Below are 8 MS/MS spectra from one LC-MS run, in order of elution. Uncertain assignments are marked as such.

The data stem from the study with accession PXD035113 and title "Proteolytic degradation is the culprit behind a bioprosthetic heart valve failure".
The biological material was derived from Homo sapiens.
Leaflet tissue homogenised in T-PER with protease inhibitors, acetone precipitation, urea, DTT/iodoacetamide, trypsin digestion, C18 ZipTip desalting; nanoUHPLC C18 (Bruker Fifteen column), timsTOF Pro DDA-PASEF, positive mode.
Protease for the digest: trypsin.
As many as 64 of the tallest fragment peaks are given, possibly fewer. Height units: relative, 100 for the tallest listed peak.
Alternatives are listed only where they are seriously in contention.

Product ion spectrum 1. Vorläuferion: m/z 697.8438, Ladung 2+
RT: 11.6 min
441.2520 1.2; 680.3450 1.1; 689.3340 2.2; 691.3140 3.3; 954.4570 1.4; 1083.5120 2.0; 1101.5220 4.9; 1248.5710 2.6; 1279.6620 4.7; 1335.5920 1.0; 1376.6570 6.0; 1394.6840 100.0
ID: N[+0.9840]RNVHSGSTFFK, 0.60 / NRN[+0.9840]VHSGSTFFK, 0.15 / none of these, 0.25
The peaks do not settle the modification site.
Annotated peaks for the first candidate: 441.2520 -> y(3); 1279.6620 -> y(11); 954.4570 -> b(9); 1101.5220 -> b(10); 1248.5710 -> b(11); 691.3140 -> b(6)-H2O; 1083.5120 -> b(10)-H2O; 689.3340 -> parent-NH3^2; 1394.6840 -> parent

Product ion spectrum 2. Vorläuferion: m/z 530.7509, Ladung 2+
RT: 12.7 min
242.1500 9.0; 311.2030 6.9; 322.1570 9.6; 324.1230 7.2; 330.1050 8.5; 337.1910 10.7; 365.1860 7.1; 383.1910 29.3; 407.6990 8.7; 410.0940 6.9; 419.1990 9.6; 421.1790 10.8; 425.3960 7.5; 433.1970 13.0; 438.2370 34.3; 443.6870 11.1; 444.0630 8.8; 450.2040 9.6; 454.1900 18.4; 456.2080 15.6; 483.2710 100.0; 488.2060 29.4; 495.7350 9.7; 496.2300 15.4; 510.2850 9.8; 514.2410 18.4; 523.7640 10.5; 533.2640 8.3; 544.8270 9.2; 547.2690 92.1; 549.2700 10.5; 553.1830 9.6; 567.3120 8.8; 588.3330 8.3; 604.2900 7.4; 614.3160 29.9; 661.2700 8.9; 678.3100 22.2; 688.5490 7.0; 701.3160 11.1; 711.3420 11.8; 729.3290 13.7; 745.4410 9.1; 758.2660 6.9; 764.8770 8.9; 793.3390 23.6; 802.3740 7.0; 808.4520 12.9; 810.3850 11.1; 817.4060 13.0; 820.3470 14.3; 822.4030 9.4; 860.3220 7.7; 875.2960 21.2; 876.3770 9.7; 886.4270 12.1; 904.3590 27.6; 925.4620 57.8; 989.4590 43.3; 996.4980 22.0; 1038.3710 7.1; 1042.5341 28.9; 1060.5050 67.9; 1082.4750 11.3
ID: ALT[-18.0106]DMPQM[+15.9949]R, 0.85 / none of these, 0.15
From protein: Fibrinogen alpha chain (FGA, P02671)
Annotated peaks: 322.1570 -> y(2); 547.2690 -> y(4); 678.3100 -> y(5); 793.3390 -> y(6); 876.3770 -> y(7); 989.4590 -> y(8); 383.1910 -> b(4); 514.2410 -> b(5); 483.2710 -> y(4)-CH4SO; 614.3160 -> y(5)-CH4SO; 925.4620 -> y(8)-CH4SO; 365.1860 -> b(4)-H2O; 496.2300 -> b(5)-H2O; 1060.5050 -> parent

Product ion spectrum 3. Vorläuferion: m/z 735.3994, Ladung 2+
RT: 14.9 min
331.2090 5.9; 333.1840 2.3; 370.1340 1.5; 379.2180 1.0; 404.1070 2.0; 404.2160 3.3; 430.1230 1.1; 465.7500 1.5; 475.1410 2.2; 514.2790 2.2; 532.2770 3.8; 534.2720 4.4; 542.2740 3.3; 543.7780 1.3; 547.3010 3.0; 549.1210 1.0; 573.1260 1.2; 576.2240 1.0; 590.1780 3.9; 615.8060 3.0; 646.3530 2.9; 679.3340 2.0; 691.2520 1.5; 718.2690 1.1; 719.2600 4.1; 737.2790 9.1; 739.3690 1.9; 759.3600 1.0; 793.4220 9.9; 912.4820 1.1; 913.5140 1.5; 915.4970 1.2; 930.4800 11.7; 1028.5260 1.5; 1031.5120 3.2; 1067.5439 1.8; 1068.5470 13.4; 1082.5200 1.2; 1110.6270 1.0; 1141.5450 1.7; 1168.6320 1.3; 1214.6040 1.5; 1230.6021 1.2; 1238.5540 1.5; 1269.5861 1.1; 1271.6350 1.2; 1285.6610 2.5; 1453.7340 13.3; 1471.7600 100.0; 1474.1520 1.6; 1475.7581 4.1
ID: ALSLGDKTHPQFR, 0.65 / none of these, 0.35
Annotated peaks: 547.3010 -> y(4); 913.5140 -> y(7); 1028.5260 -> y(8); 1285.6610 -> y(11); 1067.5439 -> y(9)-H2O; 534.2720 -> y(9)-H2O^2

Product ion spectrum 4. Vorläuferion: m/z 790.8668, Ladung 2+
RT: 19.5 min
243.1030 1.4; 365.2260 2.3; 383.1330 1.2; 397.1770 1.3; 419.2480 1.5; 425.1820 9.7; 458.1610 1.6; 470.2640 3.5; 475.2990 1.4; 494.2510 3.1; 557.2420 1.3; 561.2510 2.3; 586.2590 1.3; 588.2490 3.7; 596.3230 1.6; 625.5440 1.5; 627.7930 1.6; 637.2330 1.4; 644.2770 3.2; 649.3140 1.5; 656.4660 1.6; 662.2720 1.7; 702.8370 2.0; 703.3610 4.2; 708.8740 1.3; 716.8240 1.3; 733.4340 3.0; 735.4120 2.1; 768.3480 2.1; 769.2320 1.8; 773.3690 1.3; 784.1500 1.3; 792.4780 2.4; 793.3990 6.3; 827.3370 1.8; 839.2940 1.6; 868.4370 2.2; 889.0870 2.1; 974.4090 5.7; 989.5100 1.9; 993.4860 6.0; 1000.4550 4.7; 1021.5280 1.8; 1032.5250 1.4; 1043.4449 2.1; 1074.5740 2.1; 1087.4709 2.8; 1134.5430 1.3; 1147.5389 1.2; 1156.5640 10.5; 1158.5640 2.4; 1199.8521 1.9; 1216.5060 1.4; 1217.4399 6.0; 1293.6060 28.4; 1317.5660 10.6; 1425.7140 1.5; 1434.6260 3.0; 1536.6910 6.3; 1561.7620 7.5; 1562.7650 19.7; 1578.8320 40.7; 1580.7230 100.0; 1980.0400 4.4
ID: [+57.0215]-TEHYEEQIEAFK, 0.35 / TE[+57.0215]HYEEQIEAFK, 0.30 / TEH[+57.0215]YEEQIEAFK, 0.05 / none of these, 0.30
The peaks do not settle the modification site.
Annotated peaks for the first candidate: 735.4120 -> y(6); 993.4860 -> y(8); 1156.5640 -> y(9); 1293.6060 -> y(10); 425.1820 -> b(3); 588.2490 -> b(4); 1087.4709 -> b(8); 1216.5060 -> b(9); 644.2770 -> b(10)^2; 1434.6260 -> b(11); 702.8370 -> y(11)-H2O^2; 397.1770 -> a(3); 1580.7230 -> parent

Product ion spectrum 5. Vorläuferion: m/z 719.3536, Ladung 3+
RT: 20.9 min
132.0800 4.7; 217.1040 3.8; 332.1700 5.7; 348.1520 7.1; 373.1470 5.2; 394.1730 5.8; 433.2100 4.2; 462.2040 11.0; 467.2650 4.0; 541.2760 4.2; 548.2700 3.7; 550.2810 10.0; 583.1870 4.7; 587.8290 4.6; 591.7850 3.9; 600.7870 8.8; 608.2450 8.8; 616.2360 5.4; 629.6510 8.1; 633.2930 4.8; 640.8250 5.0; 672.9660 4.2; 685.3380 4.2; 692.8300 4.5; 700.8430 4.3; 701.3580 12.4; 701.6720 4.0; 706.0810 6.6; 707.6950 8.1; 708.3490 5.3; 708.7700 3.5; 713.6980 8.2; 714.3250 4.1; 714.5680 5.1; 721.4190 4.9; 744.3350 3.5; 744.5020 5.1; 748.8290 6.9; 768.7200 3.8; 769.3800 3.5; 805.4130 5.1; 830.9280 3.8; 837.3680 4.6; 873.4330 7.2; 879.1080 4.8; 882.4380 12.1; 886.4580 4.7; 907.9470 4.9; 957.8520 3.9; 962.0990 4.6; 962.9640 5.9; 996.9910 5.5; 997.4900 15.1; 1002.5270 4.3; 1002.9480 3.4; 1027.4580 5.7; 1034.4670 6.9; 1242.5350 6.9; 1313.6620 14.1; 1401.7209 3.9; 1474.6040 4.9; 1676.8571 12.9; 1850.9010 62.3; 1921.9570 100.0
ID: YAASSYLSLTPEQW[+31.9898]KSHR, 0.80 / none of these, 0.20
Annotated peaks: 873.4330 -> y(6); 600.7870 -> y(9)^2; 1313.6620 -> y(10); 700.8430 -> y(11)^2; 1676.8571 -> y(13); 882.4380 -> y(14)^2; 1850.9010 -> y(15); 1921.9570 -> y(16); 996.9910 -> y(17)^2; 591.7850 -> y(9)-H2O^2; 462.2040 -> b(5)-H2O

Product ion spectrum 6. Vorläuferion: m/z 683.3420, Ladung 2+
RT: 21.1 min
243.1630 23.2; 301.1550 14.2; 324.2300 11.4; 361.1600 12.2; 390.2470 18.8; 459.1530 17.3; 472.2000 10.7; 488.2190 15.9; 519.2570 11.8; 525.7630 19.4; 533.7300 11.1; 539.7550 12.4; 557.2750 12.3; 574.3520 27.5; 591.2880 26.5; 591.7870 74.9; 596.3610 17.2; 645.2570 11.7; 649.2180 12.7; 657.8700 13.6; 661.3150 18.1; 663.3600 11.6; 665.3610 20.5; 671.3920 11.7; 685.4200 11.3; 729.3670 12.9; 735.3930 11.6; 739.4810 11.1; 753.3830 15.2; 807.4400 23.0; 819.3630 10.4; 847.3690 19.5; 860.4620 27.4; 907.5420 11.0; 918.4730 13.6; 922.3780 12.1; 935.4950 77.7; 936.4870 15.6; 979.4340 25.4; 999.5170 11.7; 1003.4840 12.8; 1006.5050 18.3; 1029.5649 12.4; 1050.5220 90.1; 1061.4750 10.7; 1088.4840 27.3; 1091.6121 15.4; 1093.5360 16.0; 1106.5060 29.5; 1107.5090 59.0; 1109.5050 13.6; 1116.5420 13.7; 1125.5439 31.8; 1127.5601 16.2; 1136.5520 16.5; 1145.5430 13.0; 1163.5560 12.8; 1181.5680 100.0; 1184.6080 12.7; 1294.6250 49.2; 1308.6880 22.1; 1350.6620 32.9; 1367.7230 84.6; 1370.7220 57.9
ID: ALMDETMK[+57.0215]ELK, 0.45 / ALMDETMKE[+57.0215]LK, 0.20 / ALMDETM[+57.0215]KELK, 0.05 / none of these, 0.30
The peaks do not settle the modification site.
Annotated peaks for the first candidate: 574.3520 -> y(4); 935.4950 -> y(7); 1050.5220 -> y(8); 525.7630 -> y(8)^2; 1181.5680 -> y(9); 591.2880 -> y(9)^2; 1294.6250 -> y(10); 1106.5060 -> b(9); 918.4730 -> y(7)-NH3; 1163.5560 -> y(9)-H2O; 1088.4840 -> b(9)-H2O

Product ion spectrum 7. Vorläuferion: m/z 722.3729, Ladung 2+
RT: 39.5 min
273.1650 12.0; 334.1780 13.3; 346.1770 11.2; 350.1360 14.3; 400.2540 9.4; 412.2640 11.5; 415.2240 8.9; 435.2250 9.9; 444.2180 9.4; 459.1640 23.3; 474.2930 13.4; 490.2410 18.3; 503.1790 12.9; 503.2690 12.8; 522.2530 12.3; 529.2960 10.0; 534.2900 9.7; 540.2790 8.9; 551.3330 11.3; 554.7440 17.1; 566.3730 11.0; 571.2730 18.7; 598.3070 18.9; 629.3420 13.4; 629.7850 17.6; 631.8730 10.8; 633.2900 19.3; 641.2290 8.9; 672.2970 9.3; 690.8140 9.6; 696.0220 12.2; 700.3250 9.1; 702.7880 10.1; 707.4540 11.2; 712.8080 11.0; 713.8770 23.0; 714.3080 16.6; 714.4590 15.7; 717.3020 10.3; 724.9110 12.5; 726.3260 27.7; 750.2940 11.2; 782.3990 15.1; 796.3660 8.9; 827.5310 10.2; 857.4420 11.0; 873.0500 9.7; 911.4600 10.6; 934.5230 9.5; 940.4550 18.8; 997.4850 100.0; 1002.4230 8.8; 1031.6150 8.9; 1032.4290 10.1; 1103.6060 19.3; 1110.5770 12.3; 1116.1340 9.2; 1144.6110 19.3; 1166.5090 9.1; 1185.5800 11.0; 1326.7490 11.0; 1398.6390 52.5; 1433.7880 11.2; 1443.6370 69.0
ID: VSFLSALE[+57.0215]EYTK, 0.25 / VSFLSALEE[+57.0215]YTK, 0.10 / none of these, 0.65
The peaks do not settle the modification site.
Annotated peaks for the first candidate: 726.3260 -> y(5); 997.4850 -> y(8); 1110.5770 -> y(9); 334.1780 -> b(3); 534.2900 -> b(5); 522.2530 -> y(4)-H2O; 490.2410 -> y(8)-H2O^2

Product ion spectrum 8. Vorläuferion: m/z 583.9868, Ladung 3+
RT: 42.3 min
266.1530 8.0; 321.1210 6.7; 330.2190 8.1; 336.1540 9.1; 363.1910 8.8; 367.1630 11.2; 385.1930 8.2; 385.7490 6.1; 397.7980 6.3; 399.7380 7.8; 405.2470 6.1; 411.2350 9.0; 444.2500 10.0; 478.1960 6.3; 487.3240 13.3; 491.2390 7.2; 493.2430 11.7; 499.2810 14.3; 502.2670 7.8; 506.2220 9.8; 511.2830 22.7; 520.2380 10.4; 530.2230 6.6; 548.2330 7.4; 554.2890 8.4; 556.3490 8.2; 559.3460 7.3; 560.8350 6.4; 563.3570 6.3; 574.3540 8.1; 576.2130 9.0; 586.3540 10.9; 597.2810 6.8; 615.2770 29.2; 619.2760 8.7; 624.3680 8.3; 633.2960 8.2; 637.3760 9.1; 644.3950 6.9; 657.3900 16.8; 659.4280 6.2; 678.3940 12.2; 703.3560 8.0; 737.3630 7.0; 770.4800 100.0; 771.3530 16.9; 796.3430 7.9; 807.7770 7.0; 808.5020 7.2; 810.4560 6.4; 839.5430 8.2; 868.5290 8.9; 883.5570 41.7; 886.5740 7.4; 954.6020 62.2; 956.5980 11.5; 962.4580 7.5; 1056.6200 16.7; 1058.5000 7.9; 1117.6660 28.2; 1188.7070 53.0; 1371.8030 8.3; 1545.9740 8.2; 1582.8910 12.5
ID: MVETTAYALLT[-18.0106]SLNLK, 0.65 / MVETTAYALLTS[-18.0106]LNLK, 0.25
The peaks do not settle the modification site.
From protein: Complement C5 (C5, P01031)
Annotated peaks for the first candidate: 487.3240 -> y(4); 574.3540 -> y(5); 657.3900 -> y(6); 770.4800 -> y(7); 385.7490 -> y(7)^2; 883.5570 -> y(8); 954.6020 -> y(9); 1117.6660 -> y(10); 1188.7070 -> y(11); 633.2960 -> b(6); 796.3430 -> b(7); 556.3490 -> y(5)-H2O; 615.2770 -> b(6)-H2O; 962.4580 -> b(9)-H2O; 336.1540 -> int TAY